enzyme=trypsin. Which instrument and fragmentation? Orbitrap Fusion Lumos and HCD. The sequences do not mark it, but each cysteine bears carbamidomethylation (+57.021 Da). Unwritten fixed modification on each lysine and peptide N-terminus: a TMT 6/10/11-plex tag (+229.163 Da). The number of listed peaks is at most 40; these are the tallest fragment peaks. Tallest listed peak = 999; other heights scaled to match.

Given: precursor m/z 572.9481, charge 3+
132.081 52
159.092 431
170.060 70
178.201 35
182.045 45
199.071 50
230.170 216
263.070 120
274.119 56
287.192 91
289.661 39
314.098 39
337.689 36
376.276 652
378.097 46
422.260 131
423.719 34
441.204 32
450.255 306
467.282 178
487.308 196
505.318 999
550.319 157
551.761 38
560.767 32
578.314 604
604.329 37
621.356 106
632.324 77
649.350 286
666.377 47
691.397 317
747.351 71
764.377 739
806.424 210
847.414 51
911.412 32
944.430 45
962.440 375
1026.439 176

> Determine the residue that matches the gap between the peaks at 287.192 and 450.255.
A residue mass of 163.063, that of tyrosine (Y), matches the observed gap of 163.063.

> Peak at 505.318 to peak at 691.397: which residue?
Observed 186.079, residue mass 186.079, matched to tryptophan (W).

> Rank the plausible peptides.
GYQADM(+15.99)DWEK (confidence 0.99)

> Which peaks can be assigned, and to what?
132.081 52 n/a
159.092 431 immonium W
170.060 70 n/a
178.201 35 n/a
182.045 45 n/a
199.071 50 n/a
230.170 216 intact tag
263.070 120 DM(+15.99) internal
274.119 56 n/a
287.192 91 b1
289.661 39 n/a
314.098 39 n/a
337.689 36 y3-NH3^2
376.276 652 y1
378.097 46 DM(+15.99)D internal
422.260 131 a2
423.719 34 n/a
441.204 32 n/a
450.255 306 b2
467.282 178 n/a
487.308 196 y2-H2O
505.318 999 y2
550.319 157 a3
551.761 38 n/a
560.767 32 n/a
578.314 604 b3
604.329 37 n/a
621.356 106 a4
632.324 77 b4-NH3
649.350 286 b4
666.377 47 n/a
691.397 317 y3
747.351 71 b5-NH3
764.377 739 b5
806.424 210 y4
847.414 51 b6-CH4SO
911.412 32 b6
944.430 45 n/a
962.440 375 b7-CH4SO
1026.439 176 b7

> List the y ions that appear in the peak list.
y1, y2, y3 and y4.

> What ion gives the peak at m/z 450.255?
Assignment for m/z 450.255: b2, i.e. the first 2 residues (GY), charge 1+.

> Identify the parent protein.
Aldehyde oxidase 3 (Aox3, G3X982), residues 1140 to 1149.